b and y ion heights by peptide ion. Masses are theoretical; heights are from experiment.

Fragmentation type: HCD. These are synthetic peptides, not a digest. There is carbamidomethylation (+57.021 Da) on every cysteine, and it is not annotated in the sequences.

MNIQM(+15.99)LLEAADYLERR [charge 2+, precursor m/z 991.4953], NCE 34
175.119;66 <y1>
246.091;86 <b2>
331.220;29 <y2>
359.175;31 <b3>
487.233;10 <b4>
674.865;13 <y11++>
736.410;100 <y5>
922.474;8 <y7>
993.511;24 <y8>
1235.638;14 <y10>
1348.722;9 <y11>

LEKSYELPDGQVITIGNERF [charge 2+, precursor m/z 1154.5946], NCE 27
243.134;3 <b2>
322.187;5 <y2>
371.229;5 <b3>
451.230;3 <y3>
458.261;10 <b4>
565.273;2 <y4>
621.324;25 <b5>
622.294;36 <y5>
723.373;4 <y13++>
735.378;11 <y6>
750.367;22 <b6>
836.426;29 <y7>
863.451;62 <b7>
949.510;14 <y8>
960.504;2 <b8>
1033.531;23 <y18++>
1048.579;7 <y9>
1072.055;5 <b19++>
1075.531;12 <b9>
1098.053;2 <y19++>
1233.659;27 <y11>
1260.611;4 <b11>
1348.686;5 <y12>
1359.679;6 <b12>
1445.738;100 <y13>
1472.763;9 <b13>
1558.822;20 <y14>
1573.811;2 <b14>
1686.895;6 <b15>
1687.865;10 <y15>
1850.928;4 <y16>
1937.960;4 <y17>

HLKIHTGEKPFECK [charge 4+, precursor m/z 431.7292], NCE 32
147.113;22 <y1>
246.668;3 <b4++>
251.150;88 <b2>
307.143;90 <y2>
315.198;65 <b5++>
340.657;84 <y5++>
365.722;11 <b6++>
379.245;29 <b3>
381.221;11 <b10+++>
394.232;11 <b7++>
404.705;8 <y6++>
411.529;11 <y10+++>
430.244;3 <b11+++>
436.186;30 <y3>
458.754;31 <b8++>
473.258;9 <b12+++>
491.922;8 <y12+++>
492.329;29 <b4>
497.737;18 <y8++>
522.801;26 <b9++>
526.601;18 <b13+++>
529.617;12 <y13+++>
548.261;35 <y9++>
583.254;77 <y4>
616.790;16 <y10++>
629.388;5 <b5>
644.862;2 <b11++>
673.332;11 <y11++>
680.307;100 <y5>
709.383;2 <b12++>
737.380;5 <y12++>
787.457;2 <b7>
789.398;8 <b13++>
808.402;9 <y6>
916.500;4 <b8>
937.445;3 <y7>
994.466;5 <y8>
1095.514;7 <y9>

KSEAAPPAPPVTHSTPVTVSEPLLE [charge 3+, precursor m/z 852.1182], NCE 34
148.060;40 <y1>
216.134;4 <b2>
261.145;100 <y2>
345.177;5 <b3>
374.229;6 <y3>
376.701;4 <b8++>
416.214;11 <b4>
471.281;85 <y4>
487.251;85 <b5>
584.304;19 <b6>
685.857;7 <b14++>
736.381;24 <b15++>
752.394;65 <b8>
834.441;41 <b17++>
884.965;42 <b18++>
934.499;28 <b19++>
978.015;10 <b20++>
1034.552;21 <y20++>
1042.537;45 <b21++>
1147.605;9 <b23++>

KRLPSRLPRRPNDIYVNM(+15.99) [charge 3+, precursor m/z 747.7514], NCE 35
166.053;100 <y1>
280.096;54 <y2>
285.203;38 <b2>
369.740;32 <b6++>
379.165;11 <y3>
552.859;15 <b9++>
630.910;13 <b10++>
793.971;30 <b13++>
979.025;11 <y16++>

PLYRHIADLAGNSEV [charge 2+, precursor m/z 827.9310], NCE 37
118.086;3 <y1>
211.144;11 <b2>
247.129;2 <y2>
374.207;2 <b3>
426.248;11 <b7++>
483.761;100 <b8++>
530.309;14 <b4>
540.303;23 <b9++>
575.822;10 <b10++>
604.333;10 <b11++>
661.354;5 <b12++>
667.367;19 <b5>
704.870;2 <b13++>
780.452;13 <b6>
851.489;11 <b7>
966.516;64 <b8>
1079.600;12 <b9>
1150.637;10 <b10>
1207.658;11 <b11>
1321.701;5 <b12>